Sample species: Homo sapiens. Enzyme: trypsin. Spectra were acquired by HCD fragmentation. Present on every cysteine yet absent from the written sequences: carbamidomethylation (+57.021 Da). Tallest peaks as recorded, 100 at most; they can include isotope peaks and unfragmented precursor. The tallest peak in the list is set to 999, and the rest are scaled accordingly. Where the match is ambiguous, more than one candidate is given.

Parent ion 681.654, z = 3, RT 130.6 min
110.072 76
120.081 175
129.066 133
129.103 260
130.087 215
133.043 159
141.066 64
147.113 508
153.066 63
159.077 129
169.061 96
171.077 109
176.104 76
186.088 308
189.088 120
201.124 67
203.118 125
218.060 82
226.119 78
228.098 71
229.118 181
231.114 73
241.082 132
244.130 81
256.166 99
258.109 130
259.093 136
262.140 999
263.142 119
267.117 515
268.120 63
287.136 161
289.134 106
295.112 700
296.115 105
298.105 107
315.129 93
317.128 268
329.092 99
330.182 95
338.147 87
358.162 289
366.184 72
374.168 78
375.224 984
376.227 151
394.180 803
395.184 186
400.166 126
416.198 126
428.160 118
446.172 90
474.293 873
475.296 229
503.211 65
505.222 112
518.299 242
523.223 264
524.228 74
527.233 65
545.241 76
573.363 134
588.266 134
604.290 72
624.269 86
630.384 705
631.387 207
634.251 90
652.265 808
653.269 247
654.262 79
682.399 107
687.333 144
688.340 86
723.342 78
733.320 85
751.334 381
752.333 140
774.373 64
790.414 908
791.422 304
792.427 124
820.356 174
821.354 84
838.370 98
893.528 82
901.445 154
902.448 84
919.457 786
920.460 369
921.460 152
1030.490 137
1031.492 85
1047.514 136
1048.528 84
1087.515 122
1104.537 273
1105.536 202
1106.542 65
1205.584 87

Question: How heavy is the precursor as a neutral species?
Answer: 2041.940 Da, found by subtracting 1.00728 from the m/z and multiplying the difference by 3.

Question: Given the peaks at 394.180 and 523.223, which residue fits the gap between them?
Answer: The interval measures 129.043 and matches glutamate (E), residue mass 129.043.

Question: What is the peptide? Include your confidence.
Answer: M(ox)FVEEVSTGQECGVVLDK
Posterior probability: 99%

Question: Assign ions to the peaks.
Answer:
imm. F	120.08
y1-18	129.10
y1-17	130.09
imm. C(cam)	133.04
internal-TG-18	141.07
y1	147.11
internal-TG	159.08
internal-ST-18	171.08
internal-GQ	186.09
internal-ST	189.09
internal-VE-28	201.12
internal-CG	218.06
internal-VE	229.12
b2-64	231.11
internal-EE-18	241.08
y2-18	244.13
internal-GVV	256.17
internal-QE	258.11
internal-EE	259.09
y2	262.14
y2 M+1	263.14
a2	267.12
a2 M+1	268.12
internal-TGQ	287.14
b2	295.11
b2 M+1	296.12
internal-GQE	315.13
internal-CGV	317.13
b3-64	330.18
internal-VEE	358.16
a3	366.18
internal-STGQ	374.17
y3	375.22
y3 M+1	376.23
b3	394.18
b3 M+1	395.18
internal-CGVV	416.20
internal-ECGV	446.17
y4	474.29
y4 M+1	475.30
b4	523.22
b4 M+1	524.23
y5	573.36
b5-64	588.27
a5	624.27
y6	630.38
y6 M+1	631.39
b5-18	634.25
b5	652.27
b5 M+1	653.27
b6-64	687.33
b6-64 M+1	688.34
a6	723.34
b6-18	733.32
b6	751.33
b6 M+1	752.33
b7-64	774.37
y7	790.41
y7 M+1	791.42
y7 M+2	792.43
b7-18	820.36
b7-18 M+1	821.35
b7	838.37
y8-18	901.45
y8-18 M+1	902.45
y8	919.46
y8 M+1	920.46
y8 M+2	921.46
y9-17	1030.49
y9-17 M+1	1031.49
y9	1047.51
y10-17	1087.52
y10	1104.54
y10 M+1	1105.54
y10 M+2	1106.54
y11	1205.58

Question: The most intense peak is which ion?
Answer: The peak at m/z 262.140 is y2: the last 2 residues (DK), charge 1+.

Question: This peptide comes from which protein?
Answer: Alanine--tRNA ligase, cytoplasmic (AARS1, P49588), residues 514 to 531.